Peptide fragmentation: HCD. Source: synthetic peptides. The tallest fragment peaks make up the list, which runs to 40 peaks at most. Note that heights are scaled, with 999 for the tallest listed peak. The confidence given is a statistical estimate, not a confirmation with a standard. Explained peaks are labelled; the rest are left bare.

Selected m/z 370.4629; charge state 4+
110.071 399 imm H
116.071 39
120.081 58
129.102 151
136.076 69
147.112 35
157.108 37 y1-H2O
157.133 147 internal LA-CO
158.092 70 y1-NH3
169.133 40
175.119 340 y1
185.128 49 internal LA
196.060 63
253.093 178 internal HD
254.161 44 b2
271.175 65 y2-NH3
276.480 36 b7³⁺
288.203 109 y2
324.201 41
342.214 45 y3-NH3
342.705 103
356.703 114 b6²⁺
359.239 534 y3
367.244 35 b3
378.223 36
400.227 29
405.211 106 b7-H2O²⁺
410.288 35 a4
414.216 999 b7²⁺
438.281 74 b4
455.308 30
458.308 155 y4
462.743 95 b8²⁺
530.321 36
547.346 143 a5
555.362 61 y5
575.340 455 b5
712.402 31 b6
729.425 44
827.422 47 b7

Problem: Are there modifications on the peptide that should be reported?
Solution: No reportable modification.

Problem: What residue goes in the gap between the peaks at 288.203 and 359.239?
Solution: The gap is 71.036, which matches alanine (A), residue mass 71.037.

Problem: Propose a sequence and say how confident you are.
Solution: RPLAHHDPPVAIR
Estimated probability: 99%

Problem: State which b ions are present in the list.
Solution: b2, b3, b4, b5, b6, b7 and b8.